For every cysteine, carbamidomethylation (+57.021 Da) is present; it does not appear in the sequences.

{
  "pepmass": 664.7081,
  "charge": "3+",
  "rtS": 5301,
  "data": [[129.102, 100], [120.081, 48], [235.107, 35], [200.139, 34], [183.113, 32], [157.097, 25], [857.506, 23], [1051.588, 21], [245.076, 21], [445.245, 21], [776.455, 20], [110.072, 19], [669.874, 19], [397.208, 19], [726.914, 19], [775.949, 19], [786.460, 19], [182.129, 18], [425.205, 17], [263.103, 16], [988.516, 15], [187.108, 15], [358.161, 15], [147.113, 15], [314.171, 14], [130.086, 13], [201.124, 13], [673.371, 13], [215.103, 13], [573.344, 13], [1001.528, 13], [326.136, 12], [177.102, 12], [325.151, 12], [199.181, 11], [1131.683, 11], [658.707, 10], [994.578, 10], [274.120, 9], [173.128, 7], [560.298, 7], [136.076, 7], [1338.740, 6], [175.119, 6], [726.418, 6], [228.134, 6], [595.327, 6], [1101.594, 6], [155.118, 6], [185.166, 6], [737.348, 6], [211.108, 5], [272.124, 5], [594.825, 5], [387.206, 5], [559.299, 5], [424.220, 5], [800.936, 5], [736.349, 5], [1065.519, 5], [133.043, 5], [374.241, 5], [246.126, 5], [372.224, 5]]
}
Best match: QVDVVISTVGHALLADQVK (confident, 99%)
Formula: C88H150N24O28 | Monoisotopic mass: 1991.1051 Da | Precursor error: -1.3 ppm | Bonds covered: 11 of 18 | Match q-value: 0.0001 | Protein match: NmrA-like domain-containing protein (A0A3Q7JBZ8) | Organism: Solanum lycopersicum
Ions assigned: y1-H2O = 129.102 | a2 = 200.139 | y8 = 857.506 | y10 = 1051.588 | y15^2+i = 776.455 | H immonium = 110.072 | y13^2 = 669.874 | y15^2 = 775.949 | y7 = 786.460 | b4-NH3 = 425.205 | y1 = 147.113 | int(VDV) = 314.171 | y1-NH3 = 130.086 | b3-NH3 = 326.136 | b3-H2O = 325.151 | prec-H2O^3 = 658.707 | y9 = 994.578 | y5 = 560.298 | y13 = 1338.740 | y14^2 = 726.418 | b2 = 228.134 | b12-H2O^2+i = 595.327 | b2-NH3 = 211.108 | b12-H2O^2 = 594.825 | b11-H2O^2 = 559.299 | b4-H2O = 424.220 | b16-H2O^2 = 800.936 | y3 = 374.241

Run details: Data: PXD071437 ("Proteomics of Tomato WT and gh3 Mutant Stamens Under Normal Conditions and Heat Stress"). This sample is of Solanum lycopersicum origin. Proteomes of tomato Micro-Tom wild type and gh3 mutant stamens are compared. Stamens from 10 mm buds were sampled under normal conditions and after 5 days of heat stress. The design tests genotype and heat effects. Conditions of this sample: strain: Micro-Tom; material: stamens from 10 mm floral buds. Digested with trypsin. The instrument in this experiment was Q Exactive.